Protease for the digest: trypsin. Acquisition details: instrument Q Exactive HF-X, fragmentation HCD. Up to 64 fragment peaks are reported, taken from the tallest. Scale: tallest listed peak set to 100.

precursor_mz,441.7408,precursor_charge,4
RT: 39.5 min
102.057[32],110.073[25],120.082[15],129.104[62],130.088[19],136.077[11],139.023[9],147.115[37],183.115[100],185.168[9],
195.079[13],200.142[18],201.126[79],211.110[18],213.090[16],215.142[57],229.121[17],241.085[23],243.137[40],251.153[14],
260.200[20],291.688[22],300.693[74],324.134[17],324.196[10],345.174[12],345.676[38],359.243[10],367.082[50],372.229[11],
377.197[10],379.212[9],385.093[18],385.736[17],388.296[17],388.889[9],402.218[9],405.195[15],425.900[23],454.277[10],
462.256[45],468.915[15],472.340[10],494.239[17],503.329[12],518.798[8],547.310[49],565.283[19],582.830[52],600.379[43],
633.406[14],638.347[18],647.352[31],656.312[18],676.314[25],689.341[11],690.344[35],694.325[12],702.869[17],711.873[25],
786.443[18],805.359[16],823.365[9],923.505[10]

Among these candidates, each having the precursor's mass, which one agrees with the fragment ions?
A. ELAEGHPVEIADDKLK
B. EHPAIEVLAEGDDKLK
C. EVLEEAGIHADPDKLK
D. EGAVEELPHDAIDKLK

The answer is C. The b and y ions that match come to 4 for A, 3 for B, 15 for C and 4 for D.

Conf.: 99%
Fragment matches: 102.057 a1, 110.073 Imm-H, 129.104 y1-H2O, 130.088 y1-NH3, 147.115 y1, 201.126 a2, 211.110 b2-H2O, 213.090 internal-DP, 215.142 internal-LE-CO, 229.121 b2, 243.137 internal-LE, 251.153 internal-IH, 260.200 y2, 291.688 y5-H2O 2+, 300.693 y5 2+, 324.134 internal-HAD, 324.196 b3-H2O, 379.212 internal-AGIH, 388.296 y3, 388.889 y11 3+, 462.256 y8 2+, 503.329 y4, 518.798 y9 2+, 547.310 y10 2+, 582.830 y11 2+, 600.379 y5, 638.347 y12-H2O 2+, 647.352 y12 2+, 702.869 y13-H2O 2+, 711.873 y13 2+, 786.443 y7, 923.505 y8